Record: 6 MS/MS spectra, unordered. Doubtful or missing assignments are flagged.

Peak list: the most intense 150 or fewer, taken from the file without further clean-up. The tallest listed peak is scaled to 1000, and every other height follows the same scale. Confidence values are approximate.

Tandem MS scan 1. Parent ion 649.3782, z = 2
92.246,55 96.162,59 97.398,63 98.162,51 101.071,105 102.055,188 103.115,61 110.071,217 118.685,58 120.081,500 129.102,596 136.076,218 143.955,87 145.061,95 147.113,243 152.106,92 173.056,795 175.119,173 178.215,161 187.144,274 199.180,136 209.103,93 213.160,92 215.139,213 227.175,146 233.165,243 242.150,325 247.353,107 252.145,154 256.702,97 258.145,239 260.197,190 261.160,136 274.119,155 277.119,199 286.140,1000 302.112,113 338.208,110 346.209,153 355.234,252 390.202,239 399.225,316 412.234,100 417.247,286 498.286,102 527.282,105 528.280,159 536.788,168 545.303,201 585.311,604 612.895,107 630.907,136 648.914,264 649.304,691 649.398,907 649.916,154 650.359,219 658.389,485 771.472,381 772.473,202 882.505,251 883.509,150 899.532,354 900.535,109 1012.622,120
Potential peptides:
1) (ac)-ELIQIIQAAQK selected as M+1 - 90%
Formula: C58H101N15O18
Ion assignments: immonium Q 101.071 | immonium E 102.055 | y1-H2O 129.102 | y1 147.113 | y2-NH3 258.145 | y3 346.209 | internal LIQ 355.234 | y4 417.247 | y5-NH3 528.280 | y5 545.303 | y6 658.389 | y7 771.472 | y7 M+1 772.473 | y8-NH3 882.505 | y8-NH3 M+1 883.509 | y8 899.532 | y8 M+1 900.535 | y9 1012.622

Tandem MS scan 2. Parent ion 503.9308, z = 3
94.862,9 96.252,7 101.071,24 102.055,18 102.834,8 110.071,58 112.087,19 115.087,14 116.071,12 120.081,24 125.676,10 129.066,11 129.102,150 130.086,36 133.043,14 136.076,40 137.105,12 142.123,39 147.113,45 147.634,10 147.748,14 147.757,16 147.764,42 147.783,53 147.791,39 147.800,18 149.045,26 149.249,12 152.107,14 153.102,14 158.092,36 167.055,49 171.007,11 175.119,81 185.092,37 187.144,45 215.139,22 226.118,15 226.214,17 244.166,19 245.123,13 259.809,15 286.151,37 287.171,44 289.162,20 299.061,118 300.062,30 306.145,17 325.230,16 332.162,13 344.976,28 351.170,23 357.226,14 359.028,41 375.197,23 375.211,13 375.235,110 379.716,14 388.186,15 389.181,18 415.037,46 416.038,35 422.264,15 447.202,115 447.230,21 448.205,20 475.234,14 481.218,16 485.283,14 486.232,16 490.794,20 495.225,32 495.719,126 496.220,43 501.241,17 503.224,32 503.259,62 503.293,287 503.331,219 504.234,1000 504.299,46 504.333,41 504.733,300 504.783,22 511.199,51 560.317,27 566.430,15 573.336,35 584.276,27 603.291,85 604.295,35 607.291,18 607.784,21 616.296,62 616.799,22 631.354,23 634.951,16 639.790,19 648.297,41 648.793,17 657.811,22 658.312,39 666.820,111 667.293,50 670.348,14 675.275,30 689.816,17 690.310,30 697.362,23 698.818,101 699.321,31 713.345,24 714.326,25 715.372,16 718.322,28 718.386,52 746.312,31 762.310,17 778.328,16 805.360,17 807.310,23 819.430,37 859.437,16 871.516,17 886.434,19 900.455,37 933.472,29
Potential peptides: unidentified

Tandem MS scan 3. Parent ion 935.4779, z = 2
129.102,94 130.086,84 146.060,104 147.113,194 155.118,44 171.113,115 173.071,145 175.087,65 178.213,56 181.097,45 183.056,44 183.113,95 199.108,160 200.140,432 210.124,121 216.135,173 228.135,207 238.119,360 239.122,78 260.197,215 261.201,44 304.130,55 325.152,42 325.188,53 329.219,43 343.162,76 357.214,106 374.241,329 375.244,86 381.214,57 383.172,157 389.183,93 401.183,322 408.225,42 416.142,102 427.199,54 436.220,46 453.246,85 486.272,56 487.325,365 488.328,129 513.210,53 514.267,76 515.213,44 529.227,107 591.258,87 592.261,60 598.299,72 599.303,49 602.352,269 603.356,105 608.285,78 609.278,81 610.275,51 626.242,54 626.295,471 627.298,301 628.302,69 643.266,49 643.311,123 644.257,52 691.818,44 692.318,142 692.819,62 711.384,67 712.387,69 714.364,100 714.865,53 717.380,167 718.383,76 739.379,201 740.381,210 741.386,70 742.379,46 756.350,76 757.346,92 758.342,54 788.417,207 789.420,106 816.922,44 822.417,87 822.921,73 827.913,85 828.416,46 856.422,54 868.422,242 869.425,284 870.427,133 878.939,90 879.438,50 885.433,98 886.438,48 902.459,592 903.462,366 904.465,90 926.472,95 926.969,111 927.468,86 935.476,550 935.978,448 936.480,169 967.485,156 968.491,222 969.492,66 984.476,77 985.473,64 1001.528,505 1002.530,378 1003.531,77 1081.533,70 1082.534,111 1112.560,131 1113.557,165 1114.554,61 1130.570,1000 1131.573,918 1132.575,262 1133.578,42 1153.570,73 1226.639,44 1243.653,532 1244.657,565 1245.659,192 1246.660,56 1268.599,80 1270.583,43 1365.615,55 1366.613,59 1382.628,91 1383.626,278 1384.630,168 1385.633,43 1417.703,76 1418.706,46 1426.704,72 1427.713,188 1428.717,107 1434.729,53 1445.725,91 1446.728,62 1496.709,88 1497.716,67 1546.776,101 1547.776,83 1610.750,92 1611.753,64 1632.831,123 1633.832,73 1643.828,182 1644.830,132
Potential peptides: not identified

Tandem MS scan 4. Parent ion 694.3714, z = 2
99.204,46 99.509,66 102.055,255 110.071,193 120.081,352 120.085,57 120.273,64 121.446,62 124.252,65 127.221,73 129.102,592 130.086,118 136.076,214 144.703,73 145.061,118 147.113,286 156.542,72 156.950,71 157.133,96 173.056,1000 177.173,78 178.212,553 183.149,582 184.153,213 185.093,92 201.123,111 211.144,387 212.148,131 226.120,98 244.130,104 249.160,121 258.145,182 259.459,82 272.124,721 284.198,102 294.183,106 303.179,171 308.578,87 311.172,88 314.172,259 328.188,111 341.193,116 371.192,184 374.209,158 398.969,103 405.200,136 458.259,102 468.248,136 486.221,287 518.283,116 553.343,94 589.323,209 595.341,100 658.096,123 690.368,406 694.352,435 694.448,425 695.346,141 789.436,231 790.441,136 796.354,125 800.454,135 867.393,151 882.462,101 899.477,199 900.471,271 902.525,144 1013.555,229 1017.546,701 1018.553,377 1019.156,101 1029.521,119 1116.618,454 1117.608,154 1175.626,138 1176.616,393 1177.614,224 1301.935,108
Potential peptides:
1) (ac)-EVVDLVTAIEEK selected as M+1 - 99%
Formula: C61H103N13O23
Ion assignments: immonium E 102.055 | y1-H2O 129.102 | y1-NH3 130.086 | y1 147.113 | y2-H2O 258.145 | internal VVD 314.172 | internal VDL 328.188 | y3 405.200 | y4 518.283 | y5 589.323 | y6 690.368 | y7 789.436 | y7 M+1 790.441 | y8 902.525 | y9 1017.546 | y9 M+1 1018.553 | y10 1116.618 | y10 M+1 1117.608

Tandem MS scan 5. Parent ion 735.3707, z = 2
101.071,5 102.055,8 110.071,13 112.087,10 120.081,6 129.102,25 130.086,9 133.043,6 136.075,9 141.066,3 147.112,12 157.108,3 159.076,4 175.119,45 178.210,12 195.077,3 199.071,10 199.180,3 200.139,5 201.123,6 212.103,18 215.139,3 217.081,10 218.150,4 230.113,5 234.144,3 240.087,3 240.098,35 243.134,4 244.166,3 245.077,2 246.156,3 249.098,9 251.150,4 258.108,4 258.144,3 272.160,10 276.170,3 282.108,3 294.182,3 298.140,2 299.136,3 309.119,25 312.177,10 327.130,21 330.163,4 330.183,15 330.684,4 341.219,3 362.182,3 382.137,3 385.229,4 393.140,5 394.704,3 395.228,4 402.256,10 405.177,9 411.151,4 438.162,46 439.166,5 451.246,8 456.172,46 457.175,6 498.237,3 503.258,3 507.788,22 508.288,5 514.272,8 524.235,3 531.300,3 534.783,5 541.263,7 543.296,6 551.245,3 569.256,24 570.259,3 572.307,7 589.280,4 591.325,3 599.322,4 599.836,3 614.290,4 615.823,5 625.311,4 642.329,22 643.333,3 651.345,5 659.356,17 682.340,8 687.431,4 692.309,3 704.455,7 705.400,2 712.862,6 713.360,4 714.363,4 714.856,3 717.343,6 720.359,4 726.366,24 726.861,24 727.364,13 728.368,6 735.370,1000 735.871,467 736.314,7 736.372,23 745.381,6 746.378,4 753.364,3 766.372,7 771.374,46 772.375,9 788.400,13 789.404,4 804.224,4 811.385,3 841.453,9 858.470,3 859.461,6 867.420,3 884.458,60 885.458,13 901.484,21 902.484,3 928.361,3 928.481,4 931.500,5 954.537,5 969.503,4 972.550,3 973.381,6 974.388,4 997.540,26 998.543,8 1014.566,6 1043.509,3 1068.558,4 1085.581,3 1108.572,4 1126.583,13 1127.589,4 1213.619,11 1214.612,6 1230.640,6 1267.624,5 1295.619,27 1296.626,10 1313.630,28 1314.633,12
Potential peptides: no confident match

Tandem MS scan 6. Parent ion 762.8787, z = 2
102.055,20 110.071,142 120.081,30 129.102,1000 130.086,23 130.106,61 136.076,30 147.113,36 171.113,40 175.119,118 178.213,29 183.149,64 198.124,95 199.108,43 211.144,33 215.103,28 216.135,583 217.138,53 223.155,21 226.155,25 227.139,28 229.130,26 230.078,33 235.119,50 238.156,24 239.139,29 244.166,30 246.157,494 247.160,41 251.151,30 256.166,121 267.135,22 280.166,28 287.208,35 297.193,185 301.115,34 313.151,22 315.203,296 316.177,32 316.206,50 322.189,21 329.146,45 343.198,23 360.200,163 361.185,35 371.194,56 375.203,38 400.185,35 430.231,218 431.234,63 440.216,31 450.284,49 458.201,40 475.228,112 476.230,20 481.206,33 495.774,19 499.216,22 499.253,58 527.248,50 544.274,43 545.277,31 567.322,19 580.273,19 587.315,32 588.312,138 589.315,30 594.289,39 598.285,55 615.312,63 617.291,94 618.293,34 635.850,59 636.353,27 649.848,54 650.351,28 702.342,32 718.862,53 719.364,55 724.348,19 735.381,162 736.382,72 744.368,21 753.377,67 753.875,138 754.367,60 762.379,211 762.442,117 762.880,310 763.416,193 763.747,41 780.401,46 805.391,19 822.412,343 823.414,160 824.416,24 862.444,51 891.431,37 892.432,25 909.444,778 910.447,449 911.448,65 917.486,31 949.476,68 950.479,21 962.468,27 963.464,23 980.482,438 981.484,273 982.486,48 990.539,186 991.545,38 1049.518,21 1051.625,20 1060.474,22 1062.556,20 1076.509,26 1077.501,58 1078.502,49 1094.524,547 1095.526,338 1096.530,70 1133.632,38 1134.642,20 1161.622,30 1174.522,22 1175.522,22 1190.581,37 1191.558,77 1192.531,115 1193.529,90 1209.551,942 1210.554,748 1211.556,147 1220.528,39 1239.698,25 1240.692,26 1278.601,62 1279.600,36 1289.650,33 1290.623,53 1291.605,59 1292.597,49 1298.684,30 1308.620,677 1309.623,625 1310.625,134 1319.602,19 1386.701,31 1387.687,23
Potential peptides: no reliable match

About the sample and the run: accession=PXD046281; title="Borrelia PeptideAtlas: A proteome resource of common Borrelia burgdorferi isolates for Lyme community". In terms of species, the sample is from Borreliella burgdorferi. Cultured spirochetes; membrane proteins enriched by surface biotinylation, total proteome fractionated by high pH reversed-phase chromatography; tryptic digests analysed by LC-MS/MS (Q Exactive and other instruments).